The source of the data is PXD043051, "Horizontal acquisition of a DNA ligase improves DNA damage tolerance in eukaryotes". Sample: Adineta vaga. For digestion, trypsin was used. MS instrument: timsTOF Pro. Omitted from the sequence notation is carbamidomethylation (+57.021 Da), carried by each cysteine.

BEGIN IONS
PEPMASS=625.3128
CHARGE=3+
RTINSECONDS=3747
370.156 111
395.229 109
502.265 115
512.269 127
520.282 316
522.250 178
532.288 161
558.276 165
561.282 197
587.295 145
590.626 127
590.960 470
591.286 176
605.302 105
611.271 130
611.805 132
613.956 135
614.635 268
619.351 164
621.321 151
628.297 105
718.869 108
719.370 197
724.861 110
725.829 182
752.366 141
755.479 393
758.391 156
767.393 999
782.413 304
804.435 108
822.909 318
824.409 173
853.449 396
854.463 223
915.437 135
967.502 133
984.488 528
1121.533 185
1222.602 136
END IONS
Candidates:
1. NPEPTLTHMAYVELMK - 99%
Mods: none
Formula: C83H132N20O25S2
Theoretical neutral mass: 1872.9114 Da
Explained intensity: 52%
Bond coverage: 10 of 15
Termini: one end was not made by the enzyme
Assignments: 370.156 = int THM; 502.265 = y4-H2O; 520.282 = y4; 561.282 = y9^2; 587.295 = y15^3; 611.805 = y10^2; 619.351 = y5; 628.297 = b11^2; 718.869 = y12^2; 758.391 = y13-H2O^2; 767.393 = y13^2; 782.413 = y6; 822.909 = y14-H2O^2; 853.449 = y7; 984.488 = y8; 1121.533 = y9; 1222.602 = y10